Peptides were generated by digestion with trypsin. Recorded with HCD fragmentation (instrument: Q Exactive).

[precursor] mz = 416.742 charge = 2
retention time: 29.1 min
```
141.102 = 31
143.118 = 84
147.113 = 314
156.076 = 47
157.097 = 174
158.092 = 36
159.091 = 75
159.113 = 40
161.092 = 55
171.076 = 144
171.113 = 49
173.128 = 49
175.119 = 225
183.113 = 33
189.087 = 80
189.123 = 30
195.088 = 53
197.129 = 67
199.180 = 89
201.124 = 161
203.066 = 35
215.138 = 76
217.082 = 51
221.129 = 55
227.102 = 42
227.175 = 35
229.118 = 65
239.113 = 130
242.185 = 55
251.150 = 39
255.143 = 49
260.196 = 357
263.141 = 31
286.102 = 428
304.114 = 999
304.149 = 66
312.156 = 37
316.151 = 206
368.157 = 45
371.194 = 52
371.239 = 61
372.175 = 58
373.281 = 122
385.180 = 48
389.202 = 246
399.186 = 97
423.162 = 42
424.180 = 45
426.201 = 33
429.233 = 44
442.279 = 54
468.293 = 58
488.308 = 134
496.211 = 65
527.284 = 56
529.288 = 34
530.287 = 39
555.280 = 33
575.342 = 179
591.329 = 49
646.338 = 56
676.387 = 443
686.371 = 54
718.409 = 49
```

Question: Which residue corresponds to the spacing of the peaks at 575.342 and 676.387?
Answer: gap=101.045; residue=threonine (T); residue mass=101.048

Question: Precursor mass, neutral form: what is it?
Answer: Result 831.469 Da; calc: (m/z − 1.00728) × 2.

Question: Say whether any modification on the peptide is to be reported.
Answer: No, none.

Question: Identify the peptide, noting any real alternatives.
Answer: GVTSDLLK - 99%

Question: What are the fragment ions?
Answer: {"y1": 147.113, "y2": 260.196, "y3": 373.281, "y4": 488.308, "y5": 575.342, "y6": 676.387, "b2": 157.097, "b7": 686.371, "y2-H2O": 242.185, "b6-H2O": 555.280, "internal TSD-H2O": 286.102, "internal TSD": 304.114, "internal SDL": 316.151, "internal SDLL": 429.233}

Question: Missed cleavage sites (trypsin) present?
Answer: Zero missed sites.